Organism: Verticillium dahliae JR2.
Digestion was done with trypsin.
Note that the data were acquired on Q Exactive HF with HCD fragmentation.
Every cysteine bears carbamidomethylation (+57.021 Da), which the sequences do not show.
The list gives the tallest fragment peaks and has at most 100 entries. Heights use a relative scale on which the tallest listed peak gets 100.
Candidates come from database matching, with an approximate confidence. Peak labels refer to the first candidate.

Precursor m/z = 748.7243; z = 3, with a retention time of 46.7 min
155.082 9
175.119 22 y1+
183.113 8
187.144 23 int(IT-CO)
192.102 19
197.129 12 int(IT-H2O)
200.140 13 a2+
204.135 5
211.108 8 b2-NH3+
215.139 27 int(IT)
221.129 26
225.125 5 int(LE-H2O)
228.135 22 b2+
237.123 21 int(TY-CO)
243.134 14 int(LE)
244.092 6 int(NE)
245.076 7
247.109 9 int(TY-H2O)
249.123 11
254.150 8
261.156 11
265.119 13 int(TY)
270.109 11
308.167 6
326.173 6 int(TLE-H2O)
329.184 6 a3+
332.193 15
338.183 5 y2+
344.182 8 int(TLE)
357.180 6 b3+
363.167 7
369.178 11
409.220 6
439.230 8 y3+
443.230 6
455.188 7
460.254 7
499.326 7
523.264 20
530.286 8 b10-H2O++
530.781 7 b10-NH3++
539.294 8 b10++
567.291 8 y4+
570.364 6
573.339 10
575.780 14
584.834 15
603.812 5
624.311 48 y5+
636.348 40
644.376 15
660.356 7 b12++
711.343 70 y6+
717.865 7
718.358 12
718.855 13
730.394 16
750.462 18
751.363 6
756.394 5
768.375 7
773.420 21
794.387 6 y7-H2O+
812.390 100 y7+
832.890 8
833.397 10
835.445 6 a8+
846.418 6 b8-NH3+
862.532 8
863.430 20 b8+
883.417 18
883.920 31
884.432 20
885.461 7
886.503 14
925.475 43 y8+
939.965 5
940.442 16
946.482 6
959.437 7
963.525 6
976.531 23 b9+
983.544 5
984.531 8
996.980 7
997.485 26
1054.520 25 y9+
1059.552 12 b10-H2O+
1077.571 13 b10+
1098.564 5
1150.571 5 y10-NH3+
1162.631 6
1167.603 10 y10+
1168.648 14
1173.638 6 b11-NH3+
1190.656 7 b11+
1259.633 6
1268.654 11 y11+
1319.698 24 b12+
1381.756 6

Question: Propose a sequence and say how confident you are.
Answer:
1) LNEAQGHIITLEITSGQTYR [confident]

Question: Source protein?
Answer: Small nuclear ribonucleoprotein Sm D3 (BJF96_g9380, A0A2J8BRC9), residues 12 to 31.

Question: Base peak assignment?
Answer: What appears at m/z 812.390 is y7+, namely the last 7 residues (TSGQTYR), charge 1+.

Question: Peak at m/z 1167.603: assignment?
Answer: m/z 1167.603 = y10+; the last 10 residues (LEITSGQTYR), charge 1+.